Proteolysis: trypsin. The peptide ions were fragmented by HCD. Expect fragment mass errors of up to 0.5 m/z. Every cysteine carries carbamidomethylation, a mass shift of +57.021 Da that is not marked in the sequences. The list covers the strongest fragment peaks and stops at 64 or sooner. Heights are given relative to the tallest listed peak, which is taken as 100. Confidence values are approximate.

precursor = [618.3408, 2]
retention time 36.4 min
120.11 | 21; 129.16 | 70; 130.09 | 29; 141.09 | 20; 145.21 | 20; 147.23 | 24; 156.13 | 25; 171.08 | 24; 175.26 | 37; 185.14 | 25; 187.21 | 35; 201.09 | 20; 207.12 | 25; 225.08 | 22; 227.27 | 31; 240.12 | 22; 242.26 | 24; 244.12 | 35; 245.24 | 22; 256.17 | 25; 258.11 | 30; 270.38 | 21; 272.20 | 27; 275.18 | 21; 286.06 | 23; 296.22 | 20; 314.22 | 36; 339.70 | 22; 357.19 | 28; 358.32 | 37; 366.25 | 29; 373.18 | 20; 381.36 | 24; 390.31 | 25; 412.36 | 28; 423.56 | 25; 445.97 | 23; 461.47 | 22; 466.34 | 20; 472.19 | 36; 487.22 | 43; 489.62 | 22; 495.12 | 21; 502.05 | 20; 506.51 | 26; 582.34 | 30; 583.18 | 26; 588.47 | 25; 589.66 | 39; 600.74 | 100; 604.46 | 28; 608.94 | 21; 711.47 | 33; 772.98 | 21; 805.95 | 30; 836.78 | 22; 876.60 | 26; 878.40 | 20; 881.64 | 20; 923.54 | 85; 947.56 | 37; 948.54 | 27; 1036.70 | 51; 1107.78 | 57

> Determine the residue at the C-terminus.
Arginine, symbol R.

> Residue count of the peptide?
11 residues in total.

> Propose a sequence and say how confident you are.
#1 KALSGEQFVTR: confident

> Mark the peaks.
y_8 = 923.54, y_10 = 1107.78, y_9 = 1036.70, y_1 = 175.26, y_6++ = 390.31, y_7 = 836.78, F immonium = 120.11, b_3-NH3 = 296.22

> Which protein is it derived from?
Uncharacterized protein (DR_1483, Q9RUA8), residues 219 to 229.

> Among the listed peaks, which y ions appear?
y1, y6, y7, y8, y9 and y10.

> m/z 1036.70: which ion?
m/z 1036.70 is y_9: the last 9 residues (LSGEQFVTR), charge 1+.